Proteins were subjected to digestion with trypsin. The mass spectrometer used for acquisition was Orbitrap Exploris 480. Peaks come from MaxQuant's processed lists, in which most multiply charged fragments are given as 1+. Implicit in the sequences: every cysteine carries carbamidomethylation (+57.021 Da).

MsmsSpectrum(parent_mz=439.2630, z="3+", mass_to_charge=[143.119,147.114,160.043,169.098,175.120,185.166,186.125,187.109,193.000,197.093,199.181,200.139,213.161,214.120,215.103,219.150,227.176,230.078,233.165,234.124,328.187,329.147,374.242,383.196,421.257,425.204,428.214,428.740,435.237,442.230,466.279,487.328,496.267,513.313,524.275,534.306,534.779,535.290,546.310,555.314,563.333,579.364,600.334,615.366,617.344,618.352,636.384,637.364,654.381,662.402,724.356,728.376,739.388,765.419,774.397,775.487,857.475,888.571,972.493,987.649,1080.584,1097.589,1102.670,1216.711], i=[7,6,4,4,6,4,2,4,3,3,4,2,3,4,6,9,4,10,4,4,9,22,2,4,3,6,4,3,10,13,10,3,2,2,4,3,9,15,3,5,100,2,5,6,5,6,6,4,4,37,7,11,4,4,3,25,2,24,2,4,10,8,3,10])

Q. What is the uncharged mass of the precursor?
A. 1314.767 Da, the result of (m/z minus 1.00728) times 3.

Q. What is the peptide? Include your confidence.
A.
* VNDVLIVPYRK [very high]

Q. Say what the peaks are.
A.
ion	m/z
y1+	147.114
int. VL-CO	185.166
a2+	186.125
int. DV-CO	187.109
b2-NH3+	197.093
int. LI-CO	199.181
int. VL	213.161
b2+	214.120
int. DV	215.103
int. LI	227.176
int. ND	230.078
int. DVL	328.187
b3+	329.147
b4+	428.214
int. NDVL	442.230
y3+	466.279
b5-NH3+	524.275
y4-NH3+	546.310
y4+	563.333
b6-NH3+	637.364
b6+	654.381
y5+	662.402
y6+	775.487
y7+	888.571
y8+	987.649
y9+	1102.670
y10+	1216.711

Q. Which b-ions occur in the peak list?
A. b2, b3, b4 and b6.

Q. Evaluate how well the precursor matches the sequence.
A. Error +0.9 ppm vs. calculated m/z 439.2626.